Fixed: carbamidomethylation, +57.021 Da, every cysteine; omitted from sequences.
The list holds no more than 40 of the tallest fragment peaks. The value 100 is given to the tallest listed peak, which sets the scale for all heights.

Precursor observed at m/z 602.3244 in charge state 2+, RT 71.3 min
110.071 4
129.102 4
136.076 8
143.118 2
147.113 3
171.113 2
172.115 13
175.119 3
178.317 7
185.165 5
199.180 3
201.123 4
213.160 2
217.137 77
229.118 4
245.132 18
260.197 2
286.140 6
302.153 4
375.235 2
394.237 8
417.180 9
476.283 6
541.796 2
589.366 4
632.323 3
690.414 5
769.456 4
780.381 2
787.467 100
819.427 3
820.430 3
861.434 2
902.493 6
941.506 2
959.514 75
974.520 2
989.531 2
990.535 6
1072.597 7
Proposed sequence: MIGDPTLTISR 0.99
Mods: none
Molecular formula: C51H90N14O17S
Cleavages seen: 9 of 10
Measured neutral mass: 1202.634 Da
Identified fragments:
175.119: y1
375.235: y3
476.283: y4
589.366: y5
690.414: y6
787.467: y7
394.237: y7 2+
902.493: y8
959.514: y9
1072.597: y10
245.132: b2
302.153: b3
417.180: b4
769.456: y7-H2O
941.506: y9-H2O
217.137: a2
143.118: int IG-CO
171.113: int IG
201.123: int IS
286.140: int IGD

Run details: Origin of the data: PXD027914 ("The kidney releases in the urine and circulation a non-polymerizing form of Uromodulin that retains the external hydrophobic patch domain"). Recorded for this sample: organism: Homo sapiens; method: Orbitrap Fusion Lumos, trypsin digest, EThcD. The enzyme used for digestion was trypsin. These are HCD spectra.